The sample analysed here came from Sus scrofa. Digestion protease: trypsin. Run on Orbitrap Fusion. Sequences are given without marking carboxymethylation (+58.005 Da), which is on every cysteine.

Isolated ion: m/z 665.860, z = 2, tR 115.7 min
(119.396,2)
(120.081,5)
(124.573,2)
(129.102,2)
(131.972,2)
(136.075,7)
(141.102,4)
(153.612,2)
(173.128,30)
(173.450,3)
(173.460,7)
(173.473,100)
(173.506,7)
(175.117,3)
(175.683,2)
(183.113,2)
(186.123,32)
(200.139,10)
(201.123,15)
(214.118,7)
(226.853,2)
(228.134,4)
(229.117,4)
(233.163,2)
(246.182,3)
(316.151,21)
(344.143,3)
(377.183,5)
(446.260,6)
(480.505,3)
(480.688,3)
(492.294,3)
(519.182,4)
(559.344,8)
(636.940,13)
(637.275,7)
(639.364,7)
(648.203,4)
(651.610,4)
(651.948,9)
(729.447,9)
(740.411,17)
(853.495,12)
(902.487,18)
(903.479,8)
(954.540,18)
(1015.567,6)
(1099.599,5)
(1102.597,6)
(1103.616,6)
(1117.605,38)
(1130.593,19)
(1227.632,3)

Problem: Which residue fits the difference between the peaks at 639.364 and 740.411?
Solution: Gap: 101.047 | Match: threonine (T) | Residue mass: 101.048

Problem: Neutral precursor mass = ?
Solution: 1329.705 Da, from (m/z − 1.00728) × 2.

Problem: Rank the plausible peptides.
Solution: NVYTLTFFLGR
Chance of being right: 99%

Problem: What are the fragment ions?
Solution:
imm. F	120.081
imm. Y	136.075
y(1)	175.117
a(2)	186.123
b(2)	214.118
b(3)	377.183
y(4)	492.294
y(5)	639.364
y(6)	740.411
y(7)	853.495
y(8)	954.540
y(9)	1117.605

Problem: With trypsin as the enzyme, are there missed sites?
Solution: No missed cleavages.

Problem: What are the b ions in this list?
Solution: b2 and b3.